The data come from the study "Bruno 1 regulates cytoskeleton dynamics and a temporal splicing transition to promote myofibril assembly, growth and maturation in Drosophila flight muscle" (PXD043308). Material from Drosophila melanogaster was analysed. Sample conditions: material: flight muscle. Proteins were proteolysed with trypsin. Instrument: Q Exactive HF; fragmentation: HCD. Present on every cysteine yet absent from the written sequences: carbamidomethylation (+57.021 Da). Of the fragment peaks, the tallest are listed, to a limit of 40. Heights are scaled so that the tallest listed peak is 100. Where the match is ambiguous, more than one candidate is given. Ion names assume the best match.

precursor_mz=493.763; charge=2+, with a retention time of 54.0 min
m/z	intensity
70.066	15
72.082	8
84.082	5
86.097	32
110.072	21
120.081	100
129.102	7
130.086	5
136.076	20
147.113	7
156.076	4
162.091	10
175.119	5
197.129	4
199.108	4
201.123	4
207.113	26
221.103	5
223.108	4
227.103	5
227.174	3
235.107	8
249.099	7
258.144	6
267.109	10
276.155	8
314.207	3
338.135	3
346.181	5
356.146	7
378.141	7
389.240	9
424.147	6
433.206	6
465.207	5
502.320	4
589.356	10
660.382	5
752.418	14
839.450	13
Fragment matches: 147.113 [y1+ +K], 276.155 [y2+ +E], 389.240 [y3+ +L], 502.320 [y4+ +L], 589.356 [y5+ +S], 752.418 [y6+ +Y], 839.450 [y7+ +S], 235.107 [b2+ +FS], 129.102 [y1-H2O+], 130.086 [y1-NH3+], 258.144 [y2-H2O+], 207.113 [a2+], 201.123 [SL internal], 227.174 [LL internal], 314.207 [SLL internal], 338.135 [SYS internal], 84.082 [Imm-K-NH3], 86.097 [Imm-L/I], 120.081 [Imm-F], 136.076 [Imm-Y]
Likeliest peptide: FSYSLLEK (0.99)
Elemental formula: C47H71N9O14
Intensity explained: 67%
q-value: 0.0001
Measured neutral mass: 985.511 Da
Residues whose order the peaks leave open: none